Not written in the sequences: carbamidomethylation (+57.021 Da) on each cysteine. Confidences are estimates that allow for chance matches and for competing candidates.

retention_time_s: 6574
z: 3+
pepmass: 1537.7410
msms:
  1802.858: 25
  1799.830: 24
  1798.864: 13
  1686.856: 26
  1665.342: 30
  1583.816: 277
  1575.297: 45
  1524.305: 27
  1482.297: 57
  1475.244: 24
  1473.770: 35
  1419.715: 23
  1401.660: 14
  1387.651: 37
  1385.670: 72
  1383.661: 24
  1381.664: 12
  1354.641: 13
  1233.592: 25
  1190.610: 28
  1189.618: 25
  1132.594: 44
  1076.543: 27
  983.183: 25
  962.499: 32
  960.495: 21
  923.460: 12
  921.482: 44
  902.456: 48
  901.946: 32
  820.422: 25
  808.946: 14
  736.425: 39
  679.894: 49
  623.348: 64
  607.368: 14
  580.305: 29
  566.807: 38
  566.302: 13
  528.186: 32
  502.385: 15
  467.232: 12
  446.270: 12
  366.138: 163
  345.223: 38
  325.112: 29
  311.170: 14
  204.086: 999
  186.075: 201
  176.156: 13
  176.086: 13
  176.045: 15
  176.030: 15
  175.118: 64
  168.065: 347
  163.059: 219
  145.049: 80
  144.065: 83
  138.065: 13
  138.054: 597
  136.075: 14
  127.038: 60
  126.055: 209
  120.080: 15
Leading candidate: LSLHRPALEDLLLGSEANLTCTLTGLR with an N-glycan of about 1648 Da, composition not settled [0.90]
Ion assignments: 138.054 (ox HexNAc fragment) | 144.065 (ox HexNAc fragment) | 168.065 (ox HexNAc-2H2O) | 175.118 (y1) | 186.075 (ox HexNAc-H2O) | 204.086 (ox HexNAc) | 345.223 (y3) | 366.138 (ox HexHexNAc) | 446.270 (y4) | 528.186 (ox Hex2HexNAc) | 566.302 (y10-NH3^2) | 566.807 (b10^2) | 607.368 (b5) | 623.348 (b11^2) | 679.894 (b12^2) | 736.425 (b13^2) | 820.422 (y7) | 921.482 (y8) | 1132.594 (b10) | 1482.297 (Y0^2) | 1583.816 (Y1^2)

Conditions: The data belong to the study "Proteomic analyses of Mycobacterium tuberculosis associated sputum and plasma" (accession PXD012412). The study's record names Mycobacterium tuberculosis and Homo sapiens. Recorded for this sample: extract: FASP tryptic digest. The digest was prepared with trypsin. Instrument: Q Exactive (fragmentation by HCD).